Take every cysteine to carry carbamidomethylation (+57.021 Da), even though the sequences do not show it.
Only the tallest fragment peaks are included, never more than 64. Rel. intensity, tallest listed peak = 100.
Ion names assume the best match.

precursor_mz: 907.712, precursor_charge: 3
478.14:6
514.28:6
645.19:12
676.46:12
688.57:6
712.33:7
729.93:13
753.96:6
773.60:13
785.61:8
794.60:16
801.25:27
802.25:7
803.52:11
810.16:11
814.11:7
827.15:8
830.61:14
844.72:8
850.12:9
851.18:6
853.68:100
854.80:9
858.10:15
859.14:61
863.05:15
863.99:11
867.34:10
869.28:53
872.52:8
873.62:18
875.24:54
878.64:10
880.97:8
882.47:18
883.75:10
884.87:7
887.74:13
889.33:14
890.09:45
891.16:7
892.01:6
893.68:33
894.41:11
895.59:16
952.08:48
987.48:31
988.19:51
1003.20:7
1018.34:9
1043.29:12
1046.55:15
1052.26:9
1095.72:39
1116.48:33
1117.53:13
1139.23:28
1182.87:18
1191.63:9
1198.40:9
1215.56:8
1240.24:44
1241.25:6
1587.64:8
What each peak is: 478.14 is y_4 | 645.19 is y_5 | 873.62 is y_7 | 1116.48 is y_10 | 1215.56 is y_11 | 729.93 is y_13 2+ | 773.60 is y_14 2+ | 830.61 is y_15 2+ | 859.14 is y_16 2+ | 952.08 is y_18 2+ | 987.48 is y_19 2+ | 1052.26 is y_20 2+ | 1095.72 is y_21 2+ | 1139.23 is y_22 2+ | 1182.87 is y_23 2+ | 1240.24 is y_24 2+ | 827.15 is y_24 3+ | 803.52 is b_16 2+ | 867.34 is b_18 2+ | 1018.34 is y_10-H3PO4 | 1198.40 is y_11-NH3 | 810.16 is y_16-H3PO4 2+ | 850.12 is y_16-H2O 2+ | 853.68 is y_17-H3PO4 2+ | 1003.20 is y_20-H3PO4 2+ | 1046.55 is y_21-H3PO4 2+ | 514.28 is b_5-H2O | 801.25 is b_8-H2O | 1587.64 is b_16-H2O | 794.60 is b_16-H2O 2+ or y_24-H3PO4 3+ | 875.24 is precursor-H3PO4 3+ | 802.25 is b_8-H2O 13C
Rank 1: ELDSSSEAVSGNSDKVGADDLS(+79.97)DSEK
Conf.: likely
Lower-ranked matches: ELDSSSEAVSGNSDKVGADDLSDS(+79.97)EK - long shot
The site of the modification is ambiguous.

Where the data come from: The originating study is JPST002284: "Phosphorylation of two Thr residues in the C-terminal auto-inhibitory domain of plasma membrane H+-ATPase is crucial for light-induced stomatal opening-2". The specimen is from Arabidopsis thaliana. Peptides were generated by digestion with trypsin. Data acquired on LTQ Orbitrap. The fragment scans are low resolution (about ±0.5 m/z).